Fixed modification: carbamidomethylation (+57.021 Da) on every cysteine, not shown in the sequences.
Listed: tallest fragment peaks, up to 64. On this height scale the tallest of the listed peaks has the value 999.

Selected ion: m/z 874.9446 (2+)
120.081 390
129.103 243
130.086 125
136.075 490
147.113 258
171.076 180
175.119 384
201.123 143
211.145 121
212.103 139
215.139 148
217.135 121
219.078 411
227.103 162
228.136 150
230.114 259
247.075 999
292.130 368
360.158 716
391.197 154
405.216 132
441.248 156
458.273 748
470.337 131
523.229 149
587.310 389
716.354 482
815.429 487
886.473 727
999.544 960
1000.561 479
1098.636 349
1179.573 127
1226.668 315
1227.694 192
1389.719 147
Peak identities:
136.08  imm(Y)
175.12  y1+
219.08  a2+
227.10  int EP
228.14  int QV
247.08  b2+
292.13  int YQ
360.16  b3+
391.20  int YQV
405.22  int LYQ
441.25  y4-NH3+
458.27  y4+
523.23  b4+
587.31  y5+
716.35  y6+
815.43  y7+
886.47  y8+
999.54  y9+
1098.64  y10+
1226.67  y11+
1389.72  y12+
Peptide call: DMLYQVLAVEEPSVR
Estimated probability: 0.99
Molecular formula: C77H125N19O25S; Theoretical neutral mass: 1747.8815 Da; Matched intensity: 74%; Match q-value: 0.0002; Neutral mass: 1747.875 Da; Residues the ladder does not order: D1-M2, P12-V14

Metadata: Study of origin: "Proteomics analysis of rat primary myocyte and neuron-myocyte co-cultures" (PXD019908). Source organism: Rattus norvegicus. The study asks how sympathetic neurons affect cardiomyocyte network dynamics and conduction, using neonatal rat cardiomyocyte monocultures and sympathetic stellate neuron–cardiomyocyte co-cultures. Label-free proteomics compared co-cultures with myocyte monocultures. Only the co-culture runs are in this set. Recorded for this sample: material: neonatal cardiomyocyte and sympathetic neuron co-culture cells; treatment: co-culture with sympathetic stellate neurons. The peptides come from proteins digested with trypsin. The mass spectrometer was Q Exactive.